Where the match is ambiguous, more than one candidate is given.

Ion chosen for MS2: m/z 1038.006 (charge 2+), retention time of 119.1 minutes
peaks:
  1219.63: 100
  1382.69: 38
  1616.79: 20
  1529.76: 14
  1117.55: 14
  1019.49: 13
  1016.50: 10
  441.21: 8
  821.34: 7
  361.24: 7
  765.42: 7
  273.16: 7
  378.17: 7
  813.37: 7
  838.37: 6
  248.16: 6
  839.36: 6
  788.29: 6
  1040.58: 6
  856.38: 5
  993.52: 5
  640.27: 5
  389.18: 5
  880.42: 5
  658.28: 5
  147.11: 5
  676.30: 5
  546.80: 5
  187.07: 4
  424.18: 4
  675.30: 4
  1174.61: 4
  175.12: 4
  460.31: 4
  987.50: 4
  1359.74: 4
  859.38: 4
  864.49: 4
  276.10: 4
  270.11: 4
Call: [+43.0058]-GETKSFYPEEVSSMVLTK [more likely than not, 70%]; alternatively GETK[+43.0058]SFYPEEVSSMVLTK [less likely, 30%]
Positional isomers that this scan does not fully resolve.
Taxon: Homo sapiens | Precursor neutral mass: 2073.997 Da
Fragment ions under the best match:
mz,ion
147.11,y(1)
248.16,y(2)
361.24,y(3)
460.31,y(4)
765.42,y(7)
864.49,y(8)
1219.63,y(11)
1382.69,y(12)
1529.76,y(13)
1616.79,y(14)
856.38,b(7)
441.21,b(4)-H2O
676.30,b(6)-NH3
838.37,b(7)-H2O
839.36,b(7)-NH3

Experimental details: Species: Homo sapiens. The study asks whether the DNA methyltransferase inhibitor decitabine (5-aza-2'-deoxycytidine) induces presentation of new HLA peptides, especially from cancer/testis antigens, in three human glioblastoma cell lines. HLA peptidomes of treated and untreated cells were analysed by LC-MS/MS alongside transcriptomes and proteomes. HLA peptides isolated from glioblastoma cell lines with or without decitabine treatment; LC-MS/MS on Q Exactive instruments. Experimental condition: material: glioblastoma cell line cells. For these spectra the fragmentation method was HCD.